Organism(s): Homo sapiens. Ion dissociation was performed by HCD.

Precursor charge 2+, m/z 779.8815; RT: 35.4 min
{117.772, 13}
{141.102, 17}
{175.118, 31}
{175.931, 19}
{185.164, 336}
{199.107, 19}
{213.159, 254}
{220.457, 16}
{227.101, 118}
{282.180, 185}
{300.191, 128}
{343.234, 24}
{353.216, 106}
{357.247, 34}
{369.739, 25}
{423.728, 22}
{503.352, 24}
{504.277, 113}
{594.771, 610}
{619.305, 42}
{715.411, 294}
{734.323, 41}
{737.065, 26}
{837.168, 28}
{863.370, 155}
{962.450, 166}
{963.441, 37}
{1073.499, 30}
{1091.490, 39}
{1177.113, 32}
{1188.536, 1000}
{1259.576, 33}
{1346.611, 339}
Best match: LVSAPEVEDDSLER
Conf.: 99%
Mods: none
Calculated mass: 1557.7522 Da
Matched intensity: 85%
Backbone bonds with an ion: 10 of 13
Protein match: ATP-dependent RNA helicase DHX8 (DHX8, Q14562)
Protein's organism: Homo sapiens
Order taken from the database: L1-V2, S11-E13
Ions assigned: 175.118 y(1), 185.164 a(2), 199.107 internal PE-CO, 213.159 b(2), 227.101 internal PE, 282.180 b(3)-H2O, 300.191 b(3), 353.216 b(4)-H2O, 504.277 y(4), 594.771 y(10)++, 619.305 y(5), 734.323 y(6), 863.370 y(7), 962.450 y(8), 1091.490 y(9), 1188.536 y(10), 1259.576 y(11), 1346.611 y(12)